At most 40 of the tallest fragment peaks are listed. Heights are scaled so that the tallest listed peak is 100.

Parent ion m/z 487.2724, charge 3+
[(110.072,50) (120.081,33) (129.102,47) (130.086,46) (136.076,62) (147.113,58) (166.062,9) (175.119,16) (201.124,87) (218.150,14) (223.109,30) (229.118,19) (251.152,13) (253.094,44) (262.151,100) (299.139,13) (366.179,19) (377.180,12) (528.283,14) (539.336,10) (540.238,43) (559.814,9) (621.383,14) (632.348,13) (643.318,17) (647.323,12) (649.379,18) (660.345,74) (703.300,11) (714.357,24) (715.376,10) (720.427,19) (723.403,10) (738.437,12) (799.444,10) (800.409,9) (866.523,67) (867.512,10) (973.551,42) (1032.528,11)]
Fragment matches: 147.113 is y1 +K, 218.150 is y2 +A, 866.523 is y9, 559.814 is y11 2+ +HD, 229.118 is b2 +DI, 1032.528 is b10, 129.102 is y1-H2O, 130.086 is y1-NH3, 201.124 is a2, 366.179 is internal-IHD, 110.072 is immonium H
Best match: DIIHDPGRGAPLAK - 0.90
Modifications: none
Molecular formula: C64H106N20O19
Theoretical neutral mass: 1458.7943 Da
Bonds covered: 6 of 13
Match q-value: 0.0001

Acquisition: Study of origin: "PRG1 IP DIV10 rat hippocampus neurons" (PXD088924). The sample is from Rattus norvegicus. The peptides come from proteins digested with trypsin. Instrument used: Q Exactive HF-X. Where isotope peaks gave a fragment's charge, it was converted to its singly charged m/z.